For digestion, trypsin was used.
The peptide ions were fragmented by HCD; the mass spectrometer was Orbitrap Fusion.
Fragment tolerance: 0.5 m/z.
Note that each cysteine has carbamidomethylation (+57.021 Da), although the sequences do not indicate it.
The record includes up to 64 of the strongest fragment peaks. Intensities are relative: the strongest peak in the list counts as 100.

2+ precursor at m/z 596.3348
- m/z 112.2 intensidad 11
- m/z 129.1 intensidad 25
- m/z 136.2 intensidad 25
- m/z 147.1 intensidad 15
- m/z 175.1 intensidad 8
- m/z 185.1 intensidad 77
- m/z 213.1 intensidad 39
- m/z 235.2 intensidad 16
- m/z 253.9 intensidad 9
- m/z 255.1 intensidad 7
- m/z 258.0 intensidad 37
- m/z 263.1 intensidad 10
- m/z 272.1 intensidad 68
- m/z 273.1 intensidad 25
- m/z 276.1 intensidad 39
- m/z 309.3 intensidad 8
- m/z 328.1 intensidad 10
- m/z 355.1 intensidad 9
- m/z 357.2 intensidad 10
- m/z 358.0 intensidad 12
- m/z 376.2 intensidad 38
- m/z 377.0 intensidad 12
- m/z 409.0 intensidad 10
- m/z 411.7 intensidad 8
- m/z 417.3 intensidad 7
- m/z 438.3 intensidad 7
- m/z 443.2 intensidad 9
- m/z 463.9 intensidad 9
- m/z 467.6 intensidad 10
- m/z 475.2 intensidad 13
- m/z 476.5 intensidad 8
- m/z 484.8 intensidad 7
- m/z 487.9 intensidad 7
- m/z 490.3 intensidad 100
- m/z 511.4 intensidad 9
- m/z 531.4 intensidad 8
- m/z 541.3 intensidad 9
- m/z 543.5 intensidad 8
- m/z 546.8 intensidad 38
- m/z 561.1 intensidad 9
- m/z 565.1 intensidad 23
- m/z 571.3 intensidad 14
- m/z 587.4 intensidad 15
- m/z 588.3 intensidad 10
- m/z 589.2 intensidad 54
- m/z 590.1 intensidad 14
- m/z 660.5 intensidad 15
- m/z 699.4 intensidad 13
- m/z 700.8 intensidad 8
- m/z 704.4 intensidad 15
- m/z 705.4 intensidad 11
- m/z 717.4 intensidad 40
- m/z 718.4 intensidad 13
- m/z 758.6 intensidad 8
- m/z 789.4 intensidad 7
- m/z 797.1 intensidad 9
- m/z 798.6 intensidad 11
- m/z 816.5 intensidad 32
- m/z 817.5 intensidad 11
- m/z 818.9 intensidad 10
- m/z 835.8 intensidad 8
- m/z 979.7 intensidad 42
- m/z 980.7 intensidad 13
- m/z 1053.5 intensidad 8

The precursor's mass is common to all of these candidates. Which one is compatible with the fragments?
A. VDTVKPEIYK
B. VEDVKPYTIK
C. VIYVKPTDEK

Candidate C. b and y ions that find a matching peak: 5 for A, 4 for B and 13 for C.

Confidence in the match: very strong, 99%
Assigned peaks:
147.1,y1
276.1,y2
589.2,y5
717.4,y6
816.5,y7
979.7,y8
490.3,y8++
546.8,y9++
213.1,b2
376.2,b3
129.1,y1-H2O
571.3,y5-H2O
699.4,y6-H2O
185.1,a2
475.2,b4 or y4-NH3
587.4,precursor-H2O++
136.2,Y immonium
590.1,y5 isotope
718.4,y6 isotope
817.5,y7 isotope
980.7,y8 isotope